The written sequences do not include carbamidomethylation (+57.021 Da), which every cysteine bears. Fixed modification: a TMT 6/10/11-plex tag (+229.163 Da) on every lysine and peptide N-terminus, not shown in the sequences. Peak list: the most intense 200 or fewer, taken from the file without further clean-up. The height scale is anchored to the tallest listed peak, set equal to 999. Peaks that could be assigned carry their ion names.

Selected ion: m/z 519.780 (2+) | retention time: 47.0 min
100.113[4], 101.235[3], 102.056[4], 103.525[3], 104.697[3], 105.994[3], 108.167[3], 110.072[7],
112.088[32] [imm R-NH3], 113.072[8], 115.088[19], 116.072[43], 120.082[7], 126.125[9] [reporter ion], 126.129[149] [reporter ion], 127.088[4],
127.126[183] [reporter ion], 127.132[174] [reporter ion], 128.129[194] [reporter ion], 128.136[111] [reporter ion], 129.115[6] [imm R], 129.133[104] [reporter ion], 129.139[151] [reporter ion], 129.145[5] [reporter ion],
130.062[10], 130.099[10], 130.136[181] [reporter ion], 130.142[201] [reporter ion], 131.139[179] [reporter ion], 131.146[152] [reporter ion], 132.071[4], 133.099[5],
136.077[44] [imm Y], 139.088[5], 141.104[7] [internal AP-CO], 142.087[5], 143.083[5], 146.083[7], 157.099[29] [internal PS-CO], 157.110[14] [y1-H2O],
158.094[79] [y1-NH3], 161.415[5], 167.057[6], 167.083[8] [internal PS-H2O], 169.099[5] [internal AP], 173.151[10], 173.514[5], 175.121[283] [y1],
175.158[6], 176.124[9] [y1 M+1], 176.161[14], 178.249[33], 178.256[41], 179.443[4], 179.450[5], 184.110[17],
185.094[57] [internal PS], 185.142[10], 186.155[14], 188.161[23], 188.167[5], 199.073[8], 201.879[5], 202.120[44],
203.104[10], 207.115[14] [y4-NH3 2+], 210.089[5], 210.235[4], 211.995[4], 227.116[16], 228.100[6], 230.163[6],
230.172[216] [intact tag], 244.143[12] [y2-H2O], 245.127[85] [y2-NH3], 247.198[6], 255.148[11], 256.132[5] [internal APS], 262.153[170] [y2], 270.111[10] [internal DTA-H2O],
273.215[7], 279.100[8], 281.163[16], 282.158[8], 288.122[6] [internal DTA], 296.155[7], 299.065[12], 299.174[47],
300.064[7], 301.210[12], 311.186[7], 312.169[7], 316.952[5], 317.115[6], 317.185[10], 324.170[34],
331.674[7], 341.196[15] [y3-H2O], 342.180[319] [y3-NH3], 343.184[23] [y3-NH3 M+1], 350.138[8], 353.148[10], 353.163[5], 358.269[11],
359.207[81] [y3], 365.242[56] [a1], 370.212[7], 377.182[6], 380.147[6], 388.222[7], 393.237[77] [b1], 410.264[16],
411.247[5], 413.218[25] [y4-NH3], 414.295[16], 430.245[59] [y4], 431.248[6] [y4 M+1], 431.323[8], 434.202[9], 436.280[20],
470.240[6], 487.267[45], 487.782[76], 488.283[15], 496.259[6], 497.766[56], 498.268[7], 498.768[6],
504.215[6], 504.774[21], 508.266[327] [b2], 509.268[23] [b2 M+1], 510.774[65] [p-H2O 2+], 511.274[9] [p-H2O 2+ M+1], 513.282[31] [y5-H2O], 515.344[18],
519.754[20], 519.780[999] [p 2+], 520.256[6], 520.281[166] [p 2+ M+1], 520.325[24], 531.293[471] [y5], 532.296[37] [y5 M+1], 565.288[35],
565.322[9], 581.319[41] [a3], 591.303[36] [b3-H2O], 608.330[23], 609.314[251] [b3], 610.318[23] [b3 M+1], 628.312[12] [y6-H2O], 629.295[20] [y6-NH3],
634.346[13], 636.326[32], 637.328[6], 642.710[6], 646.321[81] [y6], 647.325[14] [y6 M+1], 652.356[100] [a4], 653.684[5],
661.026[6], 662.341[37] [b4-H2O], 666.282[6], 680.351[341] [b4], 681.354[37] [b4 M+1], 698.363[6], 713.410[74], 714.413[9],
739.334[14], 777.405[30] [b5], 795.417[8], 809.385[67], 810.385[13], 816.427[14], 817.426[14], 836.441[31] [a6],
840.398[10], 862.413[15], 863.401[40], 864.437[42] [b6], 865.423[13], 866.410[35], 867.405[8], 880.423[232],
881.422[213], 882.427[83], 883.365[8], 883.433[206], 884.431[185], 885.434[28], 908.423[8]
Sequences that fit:
* YDTAPSR, 0.99
Calculated mass: 1037.5345 Da | Explained intensity: 72% | Bonds covered: 6 of 6 | Source protein: Stage 0 sporulation protein A homolog (Dhaf_3021, B8FZY3) | Taxon: Desulfitobacterium hafniense | Observed mass: 1037.545 Da

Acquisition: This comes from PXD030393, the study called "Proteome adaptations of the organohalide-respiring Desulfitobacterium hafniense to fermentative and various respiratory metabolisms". Source species: Desulfitobacterium hafniense DCB-2. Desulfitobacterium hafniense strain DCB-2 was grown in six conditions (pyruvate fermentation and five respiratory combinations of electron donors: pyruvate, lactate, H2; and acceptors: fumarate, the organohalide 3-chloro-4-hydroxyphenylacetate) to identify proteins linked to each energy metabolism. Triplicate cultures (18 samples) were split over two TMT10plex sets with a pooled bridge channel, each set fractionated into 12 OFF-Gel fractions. Conditions of this sample: strain: DCB-2; material: cells; extract: OFF-Gel peptide fraction; fraction: 06. Protease used: trypsin. Acquisition details: instrument Orbitrap Fusion Lumos, fragmentation HCD.